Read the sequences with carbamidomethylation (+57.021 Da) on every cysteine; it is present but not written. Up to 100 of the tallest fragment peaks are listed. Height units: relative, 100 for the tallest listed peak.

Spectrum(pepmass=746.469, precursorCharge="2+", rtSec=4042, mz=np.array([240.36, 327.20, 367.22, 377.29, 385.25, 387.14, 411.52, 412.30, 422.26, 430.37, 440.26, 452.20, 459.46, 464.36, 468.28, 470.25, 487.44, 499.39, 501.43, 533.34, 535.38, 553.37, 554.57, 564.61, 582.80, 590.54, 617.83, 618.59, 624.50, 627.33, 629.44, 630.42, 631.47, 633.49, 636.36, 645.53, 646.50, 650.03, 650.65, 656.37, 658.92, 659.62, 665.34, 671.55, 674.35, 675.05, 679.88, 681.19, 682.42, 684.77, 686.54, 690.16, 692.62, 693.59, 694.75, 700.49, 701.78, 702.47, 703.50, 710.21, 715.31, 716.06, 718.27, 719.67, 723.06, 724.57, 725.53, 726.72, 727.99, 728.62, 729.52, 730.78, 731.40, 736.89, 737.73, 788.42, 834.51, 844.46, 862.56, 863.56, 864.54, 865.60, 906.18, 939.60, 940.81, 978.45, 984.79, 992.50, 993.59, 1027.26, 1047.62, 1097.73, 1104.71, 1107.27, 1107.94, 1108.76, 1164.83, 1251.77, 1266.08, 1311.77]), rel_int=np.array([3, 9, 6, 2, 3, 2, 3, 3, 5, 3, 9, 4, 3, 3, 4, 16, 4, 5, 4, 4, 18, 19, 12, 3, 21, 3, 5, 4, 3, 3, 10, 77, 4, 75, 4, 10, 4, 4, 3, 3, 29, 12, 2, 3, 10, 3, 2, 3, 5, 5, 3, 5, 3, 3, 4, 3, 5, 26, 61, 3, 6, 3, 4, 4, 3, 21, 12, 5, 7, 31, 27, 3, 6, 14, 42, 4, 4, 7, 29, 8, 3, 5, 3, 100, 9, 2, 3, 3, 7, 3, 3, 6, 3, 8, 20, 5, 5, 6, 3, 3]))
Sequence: IITGPAPVLPPAALR[Label:13C(6)] [high, 99%]
Modified residues: a heavy SILAC label on R15 | Theoretical neutral mass: 1490.9280 Da | Protein match: KH domain-containing RNA-binding protein QKI (Qki, Q9QYS9) | Position in protein: 228-242 | Observed mass: 1490.923 Da | Residues whose order the peaks leave open: P5-A6, P7-L9, P11-L14
Interpreted peaks: {"533.34": "y5", "630.42": "y6", "939.60": "y9", "470.25": "y9++", "1164.83": "y12", "582.80": "y12++", "633.49": "y13++", "385.25": "b4", "553.37": "b6", "862.56": "b9", "1311.77": "b14", "993.59": "y10-NH3", "367.22": "b4-H2O", "464.36": "b5-H2O", "535.38": "b6-H2O", "731.40": "b8-H2O", "844.46": "b9-H2O", "834.51": "a9", "737.73": "precursor-H2O++", "631.47": "y6 13C", "863.56": "b9 13C"}

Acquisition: Species of origin: Mus musculus. Experimental condition: strain: TtT/GF; material: cultured cells; silac mix: vehicle (light) and TGFβ (heavy); fraction: fraction 23. Proteolysis: trypsin. The instrument in this experiment was LTQ Orbitrap. Fragment m/z values are accurate only to about 0.5.